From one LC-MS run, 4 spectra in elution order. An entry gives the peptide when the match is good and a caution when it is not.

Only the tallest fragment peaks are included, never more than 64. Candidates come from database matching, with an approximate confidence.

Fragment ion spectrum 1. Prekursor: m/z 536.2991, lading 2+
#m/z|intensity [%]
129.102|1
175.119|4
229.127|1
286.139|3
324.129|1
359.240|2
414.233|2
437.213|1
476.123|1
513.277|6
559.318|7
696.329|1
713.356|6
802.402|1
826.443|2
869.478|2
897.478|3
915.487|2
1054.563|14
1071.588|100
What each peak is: y1 at 175.12 | y3 at 359.24 | b4 at 513.28 | y5 at 559.32 | b6-NH3 at 696.33 | b6 at 713.36 | a8 at 869.48 | b8 at 897.48 | prec at 1071.59
Interpretation: DLRQAEALR
Estimated confidence: likely, 70%

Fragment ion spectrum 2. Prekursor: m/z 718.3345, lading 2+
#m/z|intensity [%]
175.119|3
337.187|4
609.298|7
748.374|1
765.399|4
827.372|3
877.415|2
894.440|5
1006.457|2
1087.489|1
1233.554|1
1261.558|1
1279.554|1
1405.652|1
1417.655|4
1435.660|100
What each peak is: nothing assigned
Interpretation: none found

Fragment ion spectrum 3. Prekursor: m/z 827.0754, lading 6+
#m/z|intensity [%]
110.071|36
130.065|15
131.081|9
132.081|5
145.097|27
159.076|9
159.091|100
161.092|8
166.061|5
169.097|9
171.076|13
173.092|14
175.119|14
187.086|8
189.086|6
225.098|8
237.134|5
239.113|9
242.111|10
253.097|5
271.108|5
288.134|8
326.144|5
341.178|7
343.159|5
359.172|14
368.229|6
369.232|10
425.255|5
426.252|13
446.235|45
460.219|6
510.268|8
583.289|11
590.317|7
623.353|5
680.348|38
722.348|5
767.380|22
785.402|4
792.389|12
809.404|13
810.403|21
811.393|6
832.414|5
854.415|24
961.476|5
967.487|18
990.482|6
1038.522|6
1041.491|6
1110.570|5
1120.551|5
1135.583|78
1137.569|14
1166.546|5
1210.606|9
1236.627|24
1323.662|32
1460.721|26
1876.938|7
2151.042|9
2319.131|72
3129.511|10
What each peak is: nothing assigned
Interpretation: unidentified

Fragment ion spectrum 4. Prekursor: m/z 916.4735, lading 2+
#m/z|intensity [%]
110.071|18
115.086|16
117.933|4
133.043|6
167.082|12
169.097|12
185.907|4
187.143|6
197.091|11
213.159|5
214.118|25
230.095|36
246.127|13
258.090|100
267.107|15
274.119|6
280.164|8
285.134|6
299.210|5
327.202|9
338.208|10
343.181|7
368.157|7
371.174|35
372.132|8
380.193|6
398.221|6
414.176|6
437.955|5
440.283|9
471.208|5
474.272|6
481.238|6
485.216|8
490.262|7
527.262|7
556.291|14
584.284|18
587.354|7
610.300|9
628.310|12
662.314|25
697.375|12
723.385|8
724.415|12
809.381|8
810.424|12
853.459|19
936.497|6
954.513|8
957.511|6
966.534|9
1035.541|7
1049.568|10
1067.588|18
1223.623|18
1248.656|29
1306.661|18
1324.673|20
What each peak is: nothing assigned
Interpretation: none found

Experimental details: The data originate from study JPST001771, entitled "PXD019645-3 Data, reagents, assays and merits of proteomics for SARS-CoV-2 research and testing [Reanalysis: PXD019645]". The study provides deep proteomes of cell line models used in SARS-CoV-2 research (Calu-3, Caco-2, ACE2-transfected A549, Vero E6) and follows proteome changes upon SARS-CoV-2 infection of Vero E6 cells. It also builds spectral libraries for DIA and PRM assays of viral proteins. Sample conditions: material: cells. Digestion was done with trypsin. Instrument | Orbitrap Fusion Lumos.